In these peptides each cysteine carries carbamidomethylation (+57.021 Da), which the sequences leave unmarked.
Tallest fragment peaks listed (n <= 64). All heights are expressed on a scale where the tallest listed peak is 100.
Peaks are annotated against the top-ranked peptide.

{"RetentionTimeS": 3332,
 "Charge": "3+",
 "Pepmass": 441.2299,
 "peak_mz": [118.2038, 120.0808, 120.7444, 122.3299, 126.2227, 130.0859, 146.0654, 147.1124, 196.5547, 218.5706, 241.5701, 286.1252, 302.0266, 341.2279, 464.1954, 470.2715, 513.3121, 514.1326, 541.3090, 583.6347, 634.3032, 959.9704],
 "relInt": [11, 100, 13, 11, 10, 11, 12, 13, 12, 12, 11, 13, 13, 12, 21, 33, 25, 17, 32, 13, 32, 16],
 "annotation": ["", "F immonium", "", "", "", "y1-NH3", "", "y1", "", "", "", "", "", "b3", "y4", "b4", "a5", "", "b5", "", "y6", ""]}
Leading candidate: RALEAFGLDSDK
Chance of being right: 99%
PTMs: none
Elemental formula: C57H92N16O20
Precursor error: +0.4 ppm
Share of listed intensity explained: 63%
Source protein: Serine hydroxymethyltransferase (SHMT1, A0A671WIA5)
Protein positions: 101-112
Organism: Sparus aurata
Measured neutral mass: 1320.668 Da
Residues the ladder does not order: R1-L3, G7-L8, D9-D11

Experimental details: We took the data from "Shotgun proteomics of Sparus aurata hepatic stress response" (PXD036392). The material is from Sparus aurata. Enzyme: trypsin. The experiment used Q Exactive as its mass spectrometer.